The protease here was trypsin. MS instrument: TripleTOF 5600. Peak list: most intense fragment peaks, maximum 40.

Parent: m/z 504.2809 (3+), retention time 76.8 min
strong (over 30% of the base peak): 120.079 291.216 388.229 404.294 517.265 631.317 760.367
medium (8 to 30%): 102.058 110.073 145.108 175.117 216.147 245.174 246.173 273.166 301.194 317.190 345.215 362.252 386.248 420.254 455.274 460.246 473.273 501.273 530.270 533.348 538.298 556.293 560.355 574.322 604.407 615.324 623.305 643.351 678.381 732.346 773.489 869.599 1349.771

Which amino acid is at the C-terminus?
Lysine, written K.

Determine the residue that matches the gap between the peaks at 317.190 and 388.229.
The interval measures 71.039 and matches alanine (A), residue mass 71.037.

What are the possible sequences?
(itraq4)-TAAENEFVTLK(itraq4) 0.99

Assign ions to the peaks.
120.079  imm F
145.108  intact tag
291.216  y1
317.190  b2
388.229  b3
404.294  y2
517.265  b4
604.407  y4
631.317  b5
760.367  b6

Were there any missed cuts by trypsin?
None.

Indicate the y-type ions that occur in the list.
y1, y2 and y4.

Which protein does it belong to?
Keratin, type II cytoskeletal 6A (KRT6A, P02538, Homo sapiens), residues 261 to 271 (other genes whose proteins hold it: 1).